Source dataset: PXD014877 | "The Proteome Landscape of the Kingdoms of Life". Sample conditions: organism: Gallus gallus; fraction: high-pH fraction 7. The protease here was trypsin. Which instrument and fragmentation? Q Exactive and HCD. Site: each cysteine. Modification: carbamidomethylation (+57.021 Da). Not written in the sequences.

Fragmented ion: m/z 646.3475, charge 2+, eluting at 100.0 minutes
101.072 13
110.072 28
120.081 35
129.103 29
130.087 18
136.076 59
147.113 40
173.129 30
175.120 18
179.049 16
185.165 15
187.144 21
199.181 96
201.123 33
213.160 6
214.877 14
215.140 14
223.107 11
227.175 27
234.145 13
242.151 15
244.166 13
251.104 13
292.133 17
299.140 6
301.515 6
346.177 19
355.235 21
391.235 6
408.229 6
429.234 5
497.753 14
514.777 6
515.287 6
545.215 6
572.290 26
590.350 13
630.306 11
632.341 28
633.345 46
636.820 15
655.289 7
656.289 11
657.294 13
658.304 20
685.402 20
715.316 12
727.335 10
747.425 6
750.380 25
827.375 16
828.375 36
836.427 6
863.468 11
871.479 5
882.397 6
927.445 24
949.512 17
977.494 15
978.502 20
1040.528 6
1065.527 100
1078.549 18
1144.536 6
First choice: LISDLCGTVVSK - confident, 99%
Modified residues: only the fixed ones
Chemical formula: C55H98N14O19S
Calculated mass: 1290.6853 Da
Precursor mass error: -3.8 ppm
Intensity explained: 30%
Backbone bonds with an ion: 6 of 11
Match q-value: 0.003
Species: Gallus gallus
Neutral mass: 1290.680 Da
Stretches of unproven order: S3-D4, G7-V10
Ion assignments: y(10) 1065.527, a(2) 199.181, y(1) 147.113, y(1)-H2O 129.103, b(2) 227.175, y(7) 750.380, y(1)-NH3 130.087, y(6) 590.350, y(2) 234.145, y(8) 863.468, b(4) 429.234